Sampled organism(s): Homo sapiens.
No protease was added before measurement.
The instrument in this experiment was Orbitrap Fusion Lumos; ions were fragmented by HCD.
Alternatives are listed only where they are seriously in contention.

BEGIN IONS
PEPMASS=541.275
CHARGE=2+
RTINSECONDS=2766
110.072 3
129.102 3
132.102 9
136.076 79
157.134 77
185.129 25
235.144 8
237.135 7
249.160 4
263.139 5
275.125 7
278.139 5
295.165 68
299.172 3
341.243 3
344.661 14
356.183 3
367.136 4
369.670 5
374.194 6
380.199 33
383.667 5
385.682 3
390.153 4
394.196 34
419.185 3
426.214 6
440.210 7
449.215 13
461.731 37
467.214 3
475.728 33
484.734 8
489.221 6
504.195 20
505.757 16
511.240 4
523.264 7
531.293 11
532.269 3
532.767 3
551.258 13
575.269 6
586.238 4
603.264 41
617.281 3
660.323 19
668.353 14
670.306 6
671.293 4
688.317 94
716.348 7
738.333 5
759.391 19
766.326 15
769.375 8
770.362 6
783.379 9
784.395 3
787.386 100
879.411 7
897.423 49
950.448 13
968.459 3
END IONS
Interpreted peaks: 787.39 b7; 688.32 b6; 136.08 imm Y; 157.13 a2; 295.17 y2; 897.42 y7; 394.20 b7^2+; 475.73 b8^2+; 185.13 b2; 504.20 internal NDHH; 759.39 a7; 660.32 a6; 505.76 y8^2+; 344.66 b6^2+; 668.35 y5; 551.26 b5; 449.22 y7^2+; 950.45 b8; 531.29 y4; 783.38 y6; 132.10 y1; 235.14 internal VY-CO; 769.38 b7-H2O; 440.21 y7-H2O^2+; 879.41 y7-H2O; 275.13 internal HH; 237.14 internal HV; 523.26 a5; 670.31 b6-H2O; 374.19 internal HHV; 489.22 internal DHHV; 770.36 b7-NH3; 263.14 internal VY; 671.29 b6-NH3; 390.15 internal DHH; 367.14 internal NDH; 110.07 imm H; 467.21 b8-NH3^2+; 299.17 b3; 532.77 prec-NH3^2+; 385.68 b7-NH3^2+; 532.27 prec-H2O^2+
Proposed peptide: ALNDHHVYL
Chance of being right: 0.99
Mods: none
Formula: C49H72N14O14
Monoisotopic mass: 1080.5352 Da
Bond coverage: 8 of 8
Organism: Homo sapiens
Residues the ladder does not order: none